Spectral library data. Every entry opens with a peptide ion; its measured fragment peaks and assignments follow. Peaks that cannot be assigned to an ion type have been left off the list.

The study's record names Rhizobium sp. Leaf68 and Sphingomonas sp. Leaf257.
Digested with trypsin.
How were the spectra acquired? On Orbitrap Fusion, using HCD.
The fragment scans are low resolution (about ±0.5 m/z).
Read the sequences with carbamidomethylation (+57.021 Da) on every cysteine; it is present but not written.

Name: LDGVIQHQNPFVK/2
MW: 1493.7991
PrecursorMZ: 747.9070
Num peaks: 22
120.08 17 imm F
129.03 54 y1-H2O
147.06 38 y1
229.14 34 b2
246.12 31 y2
286.10 55 b3
385.16 39 b4
490.45 100 y4
498.45 18 b5
555.89 37 y9 2+
604.38 32 y5
608.36 17 b6-H2O
633.86 69 y11 2+
691.50 41 y12 2+
732.29 28 y6
739.22 43 precursor-H2O 2+
869.53 89 y7
870.39 23 y7 iso1
980.45 28 y8-NH3
997.63 27 y8
1005.52 46 b9
1110.59 22 y9
Match probability: 99%

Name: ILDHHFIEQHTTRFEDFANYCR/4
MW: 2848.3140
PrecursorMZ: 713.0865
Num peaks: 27
110.24 13 imm H
120.10 16 imm F
136.10 11 imm Y
175.12 9 y1
199.16 32 a2
438.65 10 b7 2+
498.23 14 y3
503.35 15 b8 2+
573.12 22 y13 3+
612.29 28 y4
616.33 10 b5
674.36 33 b16 3+
683.31 16 y5
708.94 68 precursor-H2O 4+
763.47 14 b6
790.68 100 y12 2+
791.43 86 y18 3+
830.42 31 y6
836.94 32 y19 3+
859.05 56 y13 2+
875.20 35 y20 3+
922.87 12 y14 2+
987.69 30 y15 2+
1005.51 13 b8
1010.74 12 b16 2+
1044.18 27 y16 2+
1117.70 17 y17 2+
Match probability: 99%

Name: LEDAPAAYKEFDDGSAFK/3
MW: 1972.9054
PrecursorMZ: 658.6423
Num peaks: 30
120.13 8 imm F
129.12 20 y1-H2O
136.09 7 imm Y
147.11 8 y1
215.14 68 a2
243.12 36 b2
294.24 10 y2
358.15 24 b3
365.25 4 y3
429.24 5 b4
509.32 19 y5
510.29 4 y5 iso1
572.40 6 y10 2+
624.27 12 y6
625.35 4 y6 iso1
654.02 8 y11 2+
689.55 10 y12 2+
724.96 13 y13 2+
739.35 7 y7
773.59 100 y14 2+
808.82 22 y15 2+
866.58 54 y16 2+
886.39 12 y8
887.32 4 y8 iso1
922.14 13 y17-H2O 2+
931.11 24 y17 2+
997.39 4 y9-H2O
1015.46 23 y9
1016.54 5 y9 iso1
1143.57 4 y10
Match probability: 99%

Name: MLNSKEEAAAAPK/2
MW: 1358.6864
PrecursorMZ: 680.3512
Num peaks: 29
129.14 19 y1-H2O
147.09 10 y1
217.18 42 a2
226.19 19 y2-H2O
244.20 100 y2
245.16 18 b2
315.19 14 y3
359.19 12 b3
386.30 8 y4
446.23 9 b4
501.34 10 y10 2+
523.36 9 b10 2+
556.30 7 b5-H2O
558.39 61 y11 2+
614.95 27 y12 2+
657.41 16 y7
671.20 37 precursor-H2O 2+
703.32 7 b6
786.48 36 y8
787.44 9 y8 iso1
875.46 6 a8
903.46 5 b8
914.59 17 y9
974.46 7 b9
1001.56 18 y10
1045.55 9 b10
1099.51 6 b11-NH3
1115.63 12 y11
1116.60 16 b11
Match probability: 99%

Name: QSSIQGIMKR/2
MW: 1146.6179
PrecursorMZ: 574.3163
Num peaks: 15
175.02 34 y1
198.08 9 b2-H2O
199.02 11 b2-NH3
216.18 10 b2
398.12 10 b4-H2O
399.20 12 b4-NH3
434.26 16 y3
527.35 8 b5-NH3
529.33 12 y4-H2O
565.25 100 precursor-H2O 2+
604.36 72 y5
605.19 11 y5 iso1
732.43 38 y6
733.47 8 y6 iso1
932.53 18 y8
Match probability: 99%